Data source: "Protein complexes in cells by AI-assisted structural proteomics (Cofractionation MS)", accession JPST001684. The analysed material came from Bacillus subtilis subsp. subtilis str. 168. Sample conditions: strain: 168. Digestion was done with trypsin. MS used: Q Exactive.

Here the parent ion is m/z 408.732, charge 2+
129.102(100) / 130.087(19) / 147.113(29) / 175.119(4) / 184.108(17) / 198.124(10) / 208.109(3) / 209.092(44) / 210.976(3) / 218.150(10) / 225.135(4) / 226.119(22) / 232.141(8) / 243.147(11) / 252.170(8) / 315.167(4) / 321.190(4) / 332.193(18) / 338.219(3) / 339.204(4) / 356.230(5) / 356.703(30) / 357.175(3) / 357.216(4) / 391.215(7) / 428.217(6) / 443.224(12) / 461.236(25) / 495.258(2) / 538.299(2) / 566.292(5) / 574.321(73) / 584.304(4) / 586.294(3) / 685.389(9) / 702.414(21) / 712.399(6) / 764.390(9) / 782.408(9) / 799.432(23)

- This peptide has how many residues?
  It has 7 residues.

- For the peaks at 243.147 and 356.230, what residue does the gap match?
  The spacing of 113.083 matches leucine or isoleucine (L/I), whose residue mass is 113.084.

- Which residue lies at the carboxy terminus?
  Lysine (K)

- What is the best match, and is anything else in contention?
  NKLENAK (99%)

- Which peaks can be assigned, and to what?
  {"129.102": "y1-H2O", "574.321": "y5", "147.113": "y1", "461.236": "y4", "226.119": "b2-NH3", "702.414": "y6", "130.087": "y1-NH3", "332.193": "y3", "443.224": "y4-H2O", "243.147": "b2", "218.150": "y2", "685.389": "y6-NH3", "428.217": "int LENA", "356.230": "b3", "339.204": "b3-NH3", "315.167": "y3-NH3", "225.135": "b2-H2O", "357.175": "int LEN", "338.219": "b3-H2O"}

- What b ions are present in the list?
  b2 and b3.